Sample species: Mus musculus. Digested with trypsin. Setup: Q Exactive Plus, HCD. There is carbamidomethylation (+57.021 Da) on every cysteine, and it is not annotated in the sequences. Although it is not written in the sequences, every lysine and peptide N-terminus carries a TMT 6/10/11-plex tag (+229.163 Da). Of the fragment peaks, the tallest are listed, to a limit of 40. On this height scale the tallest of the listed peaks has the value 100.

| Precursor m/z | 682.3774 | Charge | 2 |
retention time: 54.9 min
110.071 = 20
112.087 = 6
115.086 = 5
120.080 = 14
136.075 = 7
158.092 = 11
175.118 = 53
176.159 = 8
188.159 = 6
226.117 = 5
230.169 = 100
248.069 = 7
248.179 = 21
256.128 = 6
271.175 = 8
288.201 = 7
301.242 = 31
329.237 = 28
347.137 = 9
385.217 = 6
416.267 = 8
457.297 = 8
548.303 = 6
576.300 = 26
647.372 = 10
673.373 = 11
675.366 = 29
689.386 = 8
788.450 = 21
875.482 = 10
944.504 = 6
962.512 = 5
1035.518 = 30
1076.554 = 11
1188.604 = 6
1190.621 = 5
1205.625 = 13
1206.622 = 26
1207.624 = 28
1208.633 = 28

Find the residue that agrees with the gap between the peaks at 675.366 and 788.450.
Gap of 113.084 observed, consistent with residue mass 113.084 for leucine or isoleucine (L/I).

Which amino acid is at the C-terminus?
Arginine, written R.

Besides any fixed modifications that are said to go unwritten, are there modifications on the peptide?
Nope.

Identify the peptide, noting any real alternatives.
VSCVLSSNLR, probability 99%

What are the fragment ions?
{"230.169": "tag ion", "175.118": "y1", "301.242": "a1", "1035.518": "y9", "675.366": "b4", "329.237": "b1", "576.300": "b3", "788.450": "b5", "1076.554": "b8", "158.092": "y1-NH3", "673.373": "precursor-H2O²⁺", "647.372": "a4", "875.482": "b6", "347.137": "internal SCV", "416.267": "b2", "271.175": "y2-NH3", "689.386": "y6", "288.201": "y2", "248.069": "internal SC", "944.504": "b7-H2O", "385.217": "y3-NH3", "548.303": "a3", "112.087": "immonium R-NH3", "962.512": "b7"}

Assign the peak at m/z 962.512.
m/z 962.512 is b7: the first 7 residues (VSCVLSS), charge 1+.

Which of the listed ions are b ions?
b1, b2, b3, b4, b5, b6, b7 and b8.